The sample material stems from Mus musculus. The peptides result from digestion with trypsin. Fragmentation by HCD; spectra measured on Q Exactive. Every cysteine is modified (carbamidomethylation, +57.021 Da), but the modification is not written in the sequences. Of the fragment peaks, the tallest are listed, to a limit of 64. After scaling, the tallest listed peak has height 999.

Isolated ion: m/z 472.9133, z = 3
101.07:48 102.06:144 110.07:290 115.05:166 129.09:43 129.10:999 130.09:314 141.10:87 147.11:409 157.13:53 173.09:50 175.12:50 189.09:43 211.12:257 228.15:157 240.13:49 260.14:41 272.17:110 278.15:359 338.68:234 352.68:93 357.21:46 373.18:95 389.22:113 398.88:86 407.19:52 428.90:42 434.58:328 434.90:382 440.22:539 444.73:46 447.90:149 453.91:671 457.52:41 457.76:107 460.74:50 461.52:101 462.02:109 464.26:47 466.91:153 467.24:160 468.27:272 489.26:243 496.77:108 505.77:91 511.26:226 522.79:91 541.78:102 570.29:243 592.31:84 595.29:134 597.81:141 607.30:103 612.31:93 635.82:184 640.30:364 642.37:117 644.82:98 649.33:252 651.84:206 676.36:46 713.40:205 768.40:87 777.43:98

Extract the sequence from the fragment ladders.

The precursor is at m/z 472.9133, its charge is 3+, and its neutral mass is 1415.718 Da.

y ladder, starting at 19.018 for water plus a proton, read from the C-terminus:
y1 147.11: +128.09 = K
y2 278.15: +131.04 = M
y3 407.19: +129.04 = E
y(n) 649.33: +242.14 = a mass that would fit E + L/I, or K + N
y(n) 777.43: +128.10 = K
Subtract the last y ion from the whole peptide (MH+): 639.30 = unidentified residues

Take a proton (1.007) as the start and read the b series from the N-terminus:
b2 228.15: +227.14 = a mass that would fit A + R, or L/I + N, or Q + V
b4 440.22: +212.07 = a mass that would fit D + P
b5 511.26: +71.04 = A
b6 640.30: +129.04 = E
b7 768.40: +128.10 = K

Putting the steps together: {227.14}{212.07}AEK{242.14}EMK. This is not a full sequence.

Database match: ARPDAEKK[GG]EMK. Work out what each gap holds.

- AR: calculated 227.138, observed 227.14
- PD: calculated 212.080, observed 212.07
- K[GG]: calculated 242.138, observed 242.14
Total: 1415.719 Da calculated, 1415.718 Da from the precursor.

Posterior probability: 0.99
Annotated peaks: y1-H2O+ (129.10) | b4+ (440.22) | y1+ (147.11) | b6+ (640.30) | y2+ (278.15) | y1-NH3+ (130.09) | b2-NH3+ (211.12) | y4+ (649.33) | b9++ (570.29) | y7++ (489.26) | b5+ (511.26) | b10++ (635.82) | p-NH3+++ (467.24) | b2+ (228.15) | p-H2O+++ (466.91) | Imm-E (102.06) | y9++ (595.29) | y5++ (389.22) | b8-H2O++ (496.77) | y5+ (777.43) | a6+ (612.31) | b8++ (505.77) | b7+ (768.40) | y3+ (407.19) | y6-H2O++ (444.73) | y2-H2O+ (260.14)